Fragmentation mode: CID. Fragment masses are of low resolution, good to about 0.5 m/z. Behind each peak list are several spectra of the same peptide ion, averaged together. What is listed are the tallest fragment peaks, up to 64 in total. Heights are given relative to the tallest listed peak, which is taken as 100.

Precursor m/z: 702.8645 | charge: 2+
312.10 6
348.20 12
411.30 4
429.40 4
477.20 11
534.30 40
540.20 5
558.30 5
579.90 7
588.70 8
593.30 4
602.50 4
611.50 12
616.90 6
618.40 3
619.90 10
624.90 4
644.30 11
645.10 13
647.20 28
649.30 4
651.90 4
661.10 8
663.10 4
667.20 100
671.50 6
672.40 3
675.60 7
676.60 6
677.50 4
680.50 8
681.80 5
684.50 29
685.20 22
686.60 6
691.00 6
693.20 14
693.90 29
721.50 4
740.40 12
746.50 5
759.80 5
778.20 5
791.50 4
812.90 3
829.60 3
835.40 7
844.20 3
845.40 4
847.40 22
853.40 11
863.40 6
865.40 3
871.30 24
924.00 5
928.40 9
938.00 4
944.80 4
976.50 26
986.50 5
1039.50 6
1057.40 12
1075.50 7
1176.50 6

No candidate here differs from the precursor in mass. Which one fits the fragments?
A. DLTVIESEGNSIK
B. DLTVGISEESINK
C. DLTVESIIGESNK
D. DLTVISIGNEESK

(C)
Totals of matched b and y ions: 10 for A, 8 for B, 15 for C and 8 for D.

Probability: 0.99
Assigned peaks: 348.20 = y3; 477.20 = y4; 534.30 = y5; 647.20 = y6; 847.40 = y8; 976.50 = y9; 1075.50 = y10; 1176.50 = y11; 558.30 = b5; 871.30 = b8; 928.40 = b9; 1057.40 = b10; 312.10 = b3-18; 411.30 = b4-18; 540.20 = b5-18; 740.40 = b7-18; 853.40 = b8-18; 1039.50 = b10-18; 645.10 = b6 or y12^2; 693.90 = p-18^2